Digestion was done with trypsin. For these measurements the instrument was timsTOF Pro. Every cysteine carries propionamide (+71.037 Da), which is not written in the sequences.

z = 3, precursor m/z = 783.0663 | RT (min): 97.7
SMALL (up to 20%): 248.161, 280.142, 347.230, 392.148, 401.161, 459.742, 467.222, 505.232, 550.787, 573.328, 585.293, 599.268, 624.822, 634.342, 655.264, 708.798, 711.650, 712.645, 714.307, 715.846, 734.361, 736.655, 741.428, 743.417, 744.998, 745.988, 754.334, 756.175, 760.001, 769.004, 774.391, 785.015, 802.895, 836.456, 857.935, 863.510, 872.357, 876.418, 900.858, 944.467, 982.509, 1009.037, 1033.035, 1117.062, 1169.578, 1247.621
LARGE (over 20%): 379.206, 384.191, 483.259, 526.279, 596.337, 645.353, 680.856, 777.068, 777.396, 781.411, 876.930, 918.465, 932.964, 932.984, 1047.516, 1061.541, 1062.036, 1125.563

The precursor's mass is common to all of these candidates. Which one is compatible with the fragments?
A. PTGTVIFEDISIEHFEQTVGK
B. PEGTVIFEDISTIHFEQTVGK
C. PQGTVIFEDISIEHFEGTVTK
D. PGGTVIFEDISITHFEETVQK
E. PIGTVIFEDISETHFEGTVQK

PQGTVIFEDISIEHFEGTVTK, labeled C. b and y ions matched: 1 for A, 1 for B, 20 for C, 1 for D and 1 for E.

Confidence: confident
Fragment assignments: y(2) = 248.161, y(3) = 347.230, b(4) = 384.191, int(FED) = 392.148, y(8)^2 = 459.742, b(5) = 483.259, int(IFED) = 505.232, b(6) = 596.337, y(6) = 634.342, y(12)^2 = 680.856, b(7) = 743.417, prec-H2O^3 = 777.068, prec-NH3^3 = 777.396, y(7) = 781.411, y(14)^2 = 802.895, y(15)^2 = 876.418, y(8) = 918.465, y(16)^2 = 932.964, y(17)^2 = 982.509, y(18)^2 = 1033.035, y(9) = 1047.516, y(19)^2 = 1061.541, y(19)^2+i = 1062.036, y(20)-NH3^2 = 1117.062, y(20)^2 = 1125.563, b(11)-H2O = 1169.578, y(11) = 1247.621